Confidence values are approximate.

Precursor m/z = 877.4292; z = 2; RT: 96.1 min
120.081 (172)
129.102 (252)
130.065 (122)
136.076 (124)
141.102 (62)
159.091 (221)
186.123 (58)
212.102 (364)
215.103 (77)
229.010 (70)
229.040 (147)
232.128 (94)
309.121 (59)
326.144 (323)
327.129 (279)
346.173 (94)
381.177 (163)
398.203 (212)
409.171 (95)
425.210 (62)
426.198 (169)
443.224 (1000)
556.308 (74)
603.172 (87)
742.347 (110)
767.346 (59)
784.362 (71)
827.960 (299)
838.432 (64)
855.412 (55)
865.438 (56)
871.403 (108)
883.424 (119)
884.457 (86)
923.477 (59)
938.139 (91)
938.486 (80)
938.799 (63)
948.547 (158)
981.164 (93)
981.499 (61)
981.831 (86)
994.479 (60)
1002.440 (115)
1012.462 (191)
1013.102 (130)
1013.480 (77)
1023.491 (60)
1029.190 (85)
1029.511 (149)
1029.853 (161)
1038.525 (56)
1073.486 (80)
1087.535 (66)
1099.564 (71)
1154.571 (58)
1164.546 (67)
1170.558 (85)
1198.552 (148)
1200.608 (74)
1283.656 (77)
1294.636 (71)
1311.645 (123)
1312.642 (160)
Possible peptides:
  [Carbamidomethyl]-KNSSYFVEWIPNNV [50%]
  K[Carbamidomethyl]NSSYFVEWIPNNV [25%]
Same sequence; the site is what is uncertain.
Neutral mass: 1752.844 Da
Annotated peaks under the best match: 120.081 -> Imm-F, 136.076 -> Imm-Y, 159.091 -> Imm-W, 186.123 -> b1, 215.103 -> y2-NH3, 232.128 -> y2, 326.144 -> internal PNN, 346.173 -> y3, 426.198 -> y4-NH3, 443.224 -> y4, 556.308 -> y5, 767.346 -> b6-NH3, 784.362 -> b6, 883.424 -> b7, 1012.462 -> b8, 1099.564 -> y9-H2O, 1170.558 -> a9, 1198.552 -> b9, 1311.645 -> b10, 1312.642 -> b10 iso1

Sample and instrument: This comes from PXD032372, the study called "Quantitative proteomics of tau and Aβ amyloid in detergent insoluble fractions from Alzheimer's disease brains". The sample under study is from Homo sapiens. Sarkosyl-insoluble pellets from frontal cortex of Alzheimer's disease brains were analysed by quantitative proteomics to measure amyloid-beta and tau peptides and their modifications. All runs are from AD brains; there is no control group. Conditions of this sample: material: frontal cortex; clinical group: Alzheimer's disease. The protease used was Lys-N. Tandem mass spectra were obtained on Orbitrap Eclipse by means of HCD fragmentation.